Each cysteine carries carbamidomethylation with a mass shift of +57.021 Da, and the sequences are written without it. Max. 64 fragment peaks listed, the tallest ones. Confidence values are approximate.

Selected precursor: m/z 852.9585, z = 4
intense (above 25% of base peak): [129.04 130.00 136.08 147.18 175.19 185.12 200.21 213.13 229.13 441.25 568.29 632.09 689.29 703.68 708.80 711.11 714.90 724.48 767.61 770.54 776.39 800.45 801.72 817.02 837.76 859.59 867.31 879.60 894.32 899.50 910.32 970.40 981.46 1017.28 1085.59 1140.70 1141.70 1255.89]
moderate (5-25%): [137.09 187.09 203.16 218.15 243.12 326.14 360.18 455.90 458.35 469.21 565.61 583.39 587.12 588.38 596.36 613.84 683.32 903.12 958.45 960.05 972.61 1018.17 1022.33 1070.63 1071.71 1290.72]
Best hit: TTEHVDARPALASALVTAIDHVGIAVPDLDAAAK (confidence 99%)
Mods: none; Molecular formula: C149H246N42O49; Calculated monoisotopic mass: 3407.8049 Da; Precursor error: +0.0 ppm; Bond coverage: 23 of 33; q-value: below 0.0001; Source protein: Methylmalonyl CoA epimerase (MSMEI_4794, I7G6C1); Species: Mycolicibacterium smegmatis; Measured neutral mass: 3407.805 Da; Order not shown by the fragments: E3-H4, A7-R8, A10-L11, S13-A14, A18-D20, P27-D28, L29-D30
Matched peaks:
| m/z | ion |
|---|---|
| 129.04 | y1-H2O |
| 147.18 | y1 |
| 175.19 | a2 |
| 185.12 | b2-H2O |
| 200.21 | y2-H2O |
| 203.16 | b2 |
| 218.15 | y2 |
| 360.18 | y4 |
| 455.90 | b8 2+ |
| 469.21 | b4 |
| 568.29 | b5 |
| 588.38 | y6 |
| 596.36 | b11 2+ |
| 632.09 | b12 2+ |
| 683.32 | b6 |
| 711.11 | b14 2+ |
| 767.61 | b15 2+ |
| 776.39 | b23 3+ |
| 800.45 | y8 |
| 801.72 | y25 3+ |
| 817.02 | b16 2+ |
| 837.76 | b25 3+ |
| 867.31 | b17 2+ |
| 899.50 | y9 |
| 903.12 | b18 2+ or b27 3+ |
| 910.32 | b8 |
| 970.40 | y10 |
| 1017.28 | b20 2+ |
| 1085.59 | b21 2+ |
| 1140.70 | y12 |
| 1141.70 | y12 isotope |
| 1255.89 | b25 2+ |

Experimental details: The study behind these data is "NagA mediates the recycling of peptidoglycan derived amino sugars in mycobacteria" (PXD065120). Material from Mycolicibacterium smegmatis was analysed. The sample: material: whole cells; medium: Middlebrook 7H9; time: mid-exponential phase (OD600 0.8); genotype: nagA deletion mutant. The digest was prepared with trypsin. The instrument used was Orbitrap Fusion. Expect fragment mass errors of up to 0.5 m/z.